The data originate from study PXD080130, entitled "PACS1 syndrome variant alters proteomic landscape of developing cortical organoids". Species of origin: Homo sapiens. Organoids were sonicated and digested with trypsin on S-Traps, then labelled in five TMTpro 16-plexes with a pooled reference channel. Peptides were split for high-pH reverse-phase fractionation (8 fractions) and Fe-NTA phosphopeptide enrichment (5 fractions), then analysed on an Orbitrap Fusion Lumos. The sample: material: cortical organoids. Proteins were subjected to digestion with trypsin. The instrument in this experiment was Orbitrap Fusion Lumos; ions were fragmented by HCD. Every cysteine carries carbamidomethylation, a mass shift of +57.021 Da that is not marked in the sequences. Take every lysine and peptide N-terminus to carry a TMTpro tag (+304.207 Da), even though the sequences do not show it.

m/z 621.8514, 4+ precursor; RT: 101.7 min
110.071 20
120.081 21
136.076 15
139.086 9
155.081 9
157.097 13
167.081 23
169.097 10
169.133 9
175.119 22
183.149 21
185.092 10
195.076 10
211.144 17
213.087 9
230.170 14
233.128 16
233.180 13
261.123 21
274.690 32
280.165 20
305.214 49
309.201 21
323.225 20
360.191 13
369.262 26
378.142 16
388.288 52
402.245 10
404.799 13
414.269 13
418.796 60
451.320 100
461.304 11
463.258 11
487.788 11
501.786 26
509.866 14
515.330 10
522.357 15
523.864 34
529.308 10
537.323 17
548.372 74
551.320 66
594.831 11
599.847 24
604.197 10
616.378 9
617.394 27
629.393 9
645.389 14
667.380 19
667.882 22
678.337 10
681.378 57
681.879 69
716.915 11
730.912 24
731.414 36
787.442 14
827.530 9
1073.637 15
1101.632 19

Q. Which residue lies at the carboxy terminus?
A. K, that is, lysine.

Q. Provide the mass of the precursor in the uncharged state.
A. Computed: 2483.376 Da. Method: (m/z − 1.00728) × 4.

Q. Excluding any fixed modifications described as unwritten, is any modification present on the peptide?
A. Yes, specifically phosphorylation on S14.

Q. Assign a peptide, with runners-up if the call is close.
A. {"RSPQQTVPYVVPLS(+79.97)PK": 0.99}

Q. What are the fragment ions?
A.
m/z 136.08: immonium Y
m/z 274.69: y2++
m/z 305.21: intact tag
m/z 309.20: y3-H3PO4++
m/z 360.19: internal-VPY
m/z 378.14: internal-PLS(+79.97)
m/z 414.27: y5-H3PO4++
m/z 451.32: y1
m/z 463.26: y5++
m/z 501.79: b6++
m/z 548.37: y2
m/z 551.32: b7++
m/z 599.85: b8++
m/z 681.38: b9++
m/z 681.88: b9++ iso1
m/z 730.91: b10++
m/z 731.41: b10++ iso1
m/z 827.53: y5-H3PO4
m/z 1073.64: a7
m/z 1101.63: b7

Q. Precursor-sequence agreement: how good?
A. Error -1.3 ppm vs. calculated m/z 621.8522.